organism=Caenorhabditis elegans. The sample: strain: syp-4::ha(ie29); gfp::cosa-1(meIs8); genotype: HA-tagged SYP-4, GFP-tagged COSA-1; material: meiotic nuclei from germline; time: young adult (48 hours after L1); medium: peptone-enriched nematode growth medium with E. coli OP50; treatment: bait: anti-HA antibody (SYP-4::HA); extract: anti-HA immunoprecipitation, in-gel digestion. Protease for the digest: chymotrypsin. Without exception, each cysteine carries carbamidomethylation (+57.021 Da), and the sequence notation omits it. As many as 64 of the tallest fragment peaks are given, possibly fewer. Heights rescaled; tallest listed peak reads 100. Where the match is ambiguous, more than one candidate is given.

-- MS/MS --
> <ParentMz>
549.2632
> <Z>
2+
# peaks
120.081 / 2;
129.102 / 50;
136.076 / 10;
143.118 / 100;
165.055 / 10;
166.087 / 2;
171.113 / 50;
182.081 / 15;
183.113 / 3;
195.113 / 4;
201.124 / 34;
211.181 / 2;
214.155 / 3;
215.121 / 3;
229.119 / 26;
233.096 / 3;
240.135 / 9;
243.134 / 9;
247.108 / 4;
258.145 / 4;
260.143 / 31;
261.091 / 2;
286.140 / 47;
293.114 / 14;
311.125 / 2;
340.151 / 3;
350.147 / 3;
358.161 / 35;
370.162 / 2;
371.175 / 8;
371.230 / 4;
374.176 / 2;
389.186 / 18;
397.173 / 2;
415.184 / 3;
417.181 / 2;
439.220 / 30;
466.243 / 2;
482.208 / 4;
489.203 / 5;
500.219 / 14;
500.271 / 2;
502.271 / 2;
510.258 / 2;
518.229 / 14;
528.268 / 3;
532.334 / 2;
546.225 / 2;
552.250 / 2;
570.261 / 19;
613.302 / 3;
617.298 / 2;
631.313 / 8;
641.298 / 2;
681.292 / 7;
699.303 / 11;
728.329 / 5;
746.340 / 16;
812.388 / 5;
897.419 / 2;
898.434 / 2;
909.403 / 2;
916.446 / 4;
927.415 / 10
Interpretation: GLDLEMKEY
Match confidence: confident
Modified residues: none
Monoisotopic mass: 1096.5111 Da
Share of listed intensity explained: 76%
Cleavages seen: 7 of 8
From protein: Uncharacterized protein C44B7.5 (C44B7.5, Q18594)
Organism: Caenorhabditis elegans
Order not fixed by the main ion series: G1-L2
Interpreted peaks: 136.076 imm Y, 143.118 a2, 171.113 b2, 182.081 y1, 201.124 internal-LD-CO, 229.119 internal-LD, 233.096 internal-EM-CO, 243.134 internal-LE, 258.145 a3, 260.143 internal-MK, 261.091 internal-EM, 286.140 b3, 293.114 y2-H2O, 311.125 y2, 340.151 internal-DLE-H2O, 358.161 internal-DLE, 371.175 internal-EMK-H2O, 374.176 internal-LEM, 389.186 internal-EMK, 439.220 y3, 489.203 internal-DLEM, 500.271 a5, 502.271 internal-LEMK, 510.258 b5-H2O, 518.229 internal-EMKE, 528.268 b5, 552.250 y4-H2O, 570.261 y4, 641.298 b6-H2O, 681.292 y5-H2O, 699.303 y5, 812.388 y6, 898.434 b8-H2O, 909.403 y7-H2O, 916.446 b8, 927.415 y7